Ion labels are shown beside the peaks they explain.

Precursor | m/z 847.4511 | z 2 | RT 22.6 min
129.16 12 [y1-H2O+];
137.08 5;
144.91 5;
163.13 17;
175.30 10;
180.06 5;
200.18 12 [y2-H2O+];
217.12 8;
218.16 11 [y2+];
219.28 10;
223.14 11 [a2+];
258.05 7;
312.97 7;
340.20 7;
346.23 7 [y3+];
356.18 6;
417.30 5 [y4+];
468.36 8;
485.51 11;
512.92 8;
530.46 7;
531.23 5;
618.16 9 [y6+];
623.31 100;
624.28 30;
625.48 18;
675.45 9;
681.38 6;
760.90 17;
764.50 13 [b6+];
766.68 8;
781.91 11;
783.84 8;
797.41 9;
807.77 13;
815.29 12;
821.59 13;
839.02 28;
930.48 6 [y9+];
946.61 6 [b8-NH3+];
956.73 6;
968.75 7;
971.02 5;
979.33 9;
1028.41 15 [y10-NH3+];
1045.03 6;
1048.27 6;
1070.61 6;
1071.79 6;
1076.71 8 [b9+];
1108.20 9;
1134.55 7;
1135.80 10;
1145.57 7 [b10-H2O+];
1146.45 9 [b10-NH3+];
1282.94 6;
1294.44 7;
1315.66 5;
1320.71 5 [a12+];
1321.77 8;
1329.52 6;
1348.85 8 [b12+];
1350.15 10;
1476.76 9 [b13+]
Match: HIEIRDQALSNAQAK
Estimated confidence: 99%
Other candidates: none
Theoretical neutral mass: 1692.8907 Da | Precursor mass error: -1.8 ppm | Share of listed intensity explained: 22% | Bond coverage: 5 of 14 | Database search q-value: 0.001 | Organism: Homo sapiens | Measured neutral mass: 1692.888 Da | Order not fixed by the main ion series: H1-D6, Q7-L9, S10-N11, A14-K15

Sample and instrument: The sample is from Homo sapiens. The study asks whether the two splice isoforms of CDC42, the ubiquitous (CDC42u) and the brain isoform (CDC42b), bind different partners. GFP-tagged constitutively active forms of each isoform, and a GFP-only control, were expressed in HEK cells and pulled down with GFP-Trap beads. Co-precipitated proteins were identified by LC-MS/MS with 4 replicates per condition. GFP-Trap pull-down from transfected HEK cell lysates, on-bead trypsin/LysC digestion, C18 StageTip desalting; nanoLC C18 50 cm, 100 min gradient, Orbitrap Fusion with HCD and ion-trap MS/MS; Sequest HT/Proteome Discoverer search results (.msf). Sample details: strain: HEK; material: cell lysate; extract: GFP-Trap immunoprecipitation, on-bead trypsin/LysC digest; time: 2 days after transfection. Enzyme used for proteolysis: trypsin. MS/MS on Orbitrap Fusion, fragmentation by HCD. Fragment m/z values are accurate only to about 0.5.